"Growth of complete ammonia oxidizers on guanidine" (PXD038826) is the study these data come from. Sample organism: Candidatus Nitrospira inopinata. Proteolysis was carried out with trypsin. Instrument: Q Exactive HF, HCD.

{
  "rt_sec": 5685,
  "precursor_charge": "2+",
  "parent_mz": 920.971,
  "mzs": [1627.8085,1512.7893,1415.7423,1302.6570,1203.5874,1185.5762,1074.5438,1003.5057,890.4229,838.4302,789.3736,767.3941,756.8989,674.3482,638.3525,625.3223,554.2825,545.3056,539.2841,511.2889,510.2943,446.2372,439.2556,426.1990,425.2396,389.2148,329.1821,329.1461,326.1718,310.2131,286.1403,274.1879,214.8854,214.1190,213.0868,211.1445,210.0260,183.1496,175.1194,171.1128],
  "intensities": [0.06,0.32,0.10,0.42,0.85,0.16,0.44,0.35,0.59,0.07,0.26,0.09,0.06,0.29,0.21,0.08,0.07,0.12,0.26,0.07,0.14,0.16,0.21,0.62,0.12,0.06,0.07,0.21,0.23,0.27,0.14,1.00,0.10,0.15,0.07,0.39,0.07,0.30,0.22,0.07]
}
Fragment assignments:
| m/z | ion |
|---|---|
| 175.1194 | y1 |
| 274.1879 | y2 |
| 389.2148 | y3 |
| 446.2372 | y4 |
| 545.3056 | y5 |
| 674.3482 | y6 |
| 789.3736 | y7 |
| 890.4229 | y8 |
| 1003.5057 | y9 |
| 1074.5438 | y10 |
| 1203.5874 | y11 |
| 1302.6570 | y12 |
| 1415.7423 | y13 |
| 1512.7893 | y14 |
| 756.8989 | y14²⁺ |
| 1627.8085 | y15 |
| 214.1190 | b2 |
| 329.1461 | b3 |
| 426.1990 | b4 |
| 539.2841 | b5 |
| 638.3525 | b6 |
| 767.3941 | b7 |
| 838.4302 | b8 |
| 1185.5762 | y11-H2O |
| 511.2889 | a5 |
| 183.1496 | internal-PL-CO |
| 211.1445 | internal-PL |
| 213.0868 | internal-DP |
| 286.1403 | internal-EVG |
| 310.2131 | internal-PLV |
| 326.1718 | internal-DPL |
| 425.2396 | internal-VDPL |
| 439.2556 | internal-PLVE |
| 510.2943 | internal-PLVEA |
Best candidate: (+43.01)-AVDPLVEALTDEVGDVR
P(correct): 90%
Modifications: carbamylation on the N-terminus; Molecular formula: C78H129N21O30; Matched intensity: 95%; Protein: HEAT repeat domain-containing protein (NITINOP_0143, A0A0S4KN01); Residues: 131-147; Observed mass: 1839.927 Da; Residues whose order the peaks leave open: A1-V2